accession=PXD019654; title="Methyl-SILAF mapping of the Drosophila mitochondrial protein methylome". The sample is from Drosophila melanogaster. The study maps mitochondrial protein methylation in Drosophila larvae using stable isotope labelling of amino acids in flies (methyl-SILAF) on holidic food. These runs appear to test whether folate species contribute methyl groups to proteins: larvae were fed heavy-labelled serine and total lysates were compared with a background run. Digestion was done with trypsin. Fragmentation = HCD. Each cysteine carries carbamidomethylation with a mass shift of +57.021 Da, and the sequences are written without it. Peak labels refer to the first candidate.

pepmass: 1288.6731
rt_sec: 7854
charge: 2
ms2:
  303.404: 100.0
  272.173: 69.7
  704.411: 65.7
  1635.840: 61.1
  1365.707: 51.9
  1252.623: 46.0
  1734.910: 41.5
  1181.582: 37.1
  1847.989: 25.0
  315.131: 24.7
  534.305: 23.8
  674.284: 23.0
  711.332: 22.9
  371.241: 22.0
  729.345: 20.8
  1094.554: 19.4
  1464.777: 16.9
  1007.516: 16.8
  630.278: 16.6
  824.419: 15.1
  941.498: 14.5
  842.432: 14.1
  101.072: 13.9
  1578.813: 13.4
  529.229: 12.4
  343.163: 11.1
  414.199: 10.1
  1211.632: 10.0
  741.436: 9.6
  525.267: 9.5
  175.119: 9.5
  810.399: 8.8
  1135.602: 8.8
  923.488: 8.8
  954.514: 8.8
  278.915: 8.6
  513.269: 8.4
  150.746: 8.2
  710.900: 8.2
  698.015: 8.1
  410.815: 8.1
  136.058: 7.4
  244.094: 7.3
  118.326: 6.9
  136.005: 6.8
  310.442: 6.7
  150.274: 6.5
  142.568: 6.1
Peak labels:
101.072 → imm(Q)
175.119 → y1
272.173 → y2
315.131 → b3
343.163 → internal QVD
371.241 → y3
414.199 → b4
529.229 → b5
534.305 → y4
630.278 → b6
704.411 → y6
711.332 → b7-H2O
729.345 → b7
824.419 → b8-H2O
842.432 → b8
923.488 → b9-H2O
941.498 → b9
1007.516 → y9
1094.554 → y10
1181.582 → y11
1211.632 → b12
1252.623 → y12
1365.707 → y13
1464.777 → y14
1578.813 → y15
1635.840 → y16
1734.910 → y17
1847.989 → y18
Sequence: GEQVDTVIVGNVIASSSTDGIYVPR
Estimated probability: 99%
Calculated monoisotopic mass: 2575.3130 Da; Precursor mass error: +7.3 ppm; Explained intensity: 73%; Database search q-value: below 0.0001; Taxon: Drosophila melanogaster; Neutral mass: 2575.332 Da; Residues whose order the peaks leave open: G1-Q3, S17-D19, G20-I21